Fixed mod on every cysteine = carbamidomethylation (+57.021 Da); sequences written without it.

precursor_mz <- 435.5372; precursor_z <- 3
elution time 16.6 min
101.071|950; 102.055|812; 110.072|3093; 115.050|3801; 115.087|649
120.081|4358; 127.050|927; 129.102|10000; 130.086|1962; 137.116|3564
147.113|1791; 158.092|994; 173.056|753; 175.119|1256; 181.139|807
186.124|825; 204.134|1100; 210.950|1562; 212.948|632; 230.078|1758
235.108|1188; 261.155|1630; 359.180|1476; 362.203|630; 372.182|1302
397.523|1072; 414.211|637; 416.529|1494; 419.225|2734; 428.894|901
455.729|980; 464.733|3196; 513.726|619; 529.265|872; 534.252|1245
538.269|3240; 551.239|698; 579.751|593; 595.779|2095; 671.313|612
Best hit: GGDFTRHN[+0.9840]GTGGK
ID confidence: high
Share of listed intensity explained: 77%; Backbone bonds with an ion: 12 of 12; Protein's organism: Homo sapiens; Neutral mass: 1303.590 Da
Marked peaks: {"y1-18": 129.102, "imm. F": 120.081, "b2": 115.050, "y10(2+)": 538.269, "y9(2+)": 464.733, "imm. H": 110.072, "y5": 419.225, "y11(2+)": 595.779, "y1-17": 130.086, "y1": 147.113, "b3": 230.078, "y3": 261.155, "y12(3+)": 416.529, "y10(3+)": 359.180, "y6": 534.252, "y2": 204.134, "y11(3+)": 397.523, "y9-18(2+)": 455.729, "y10-18(2+)": 529.265, "y2-18": 186.124, "int GD": 173.056, "b11(2+)": 551.239, "y8(2+)": 414.211, "y4": 362.203, "b10-18(2+)": 513.726, "y7": 671.313, "b12(2+)": 579.751}

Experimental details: Organism of origin: Homo sapiens. Fragmented using HCD.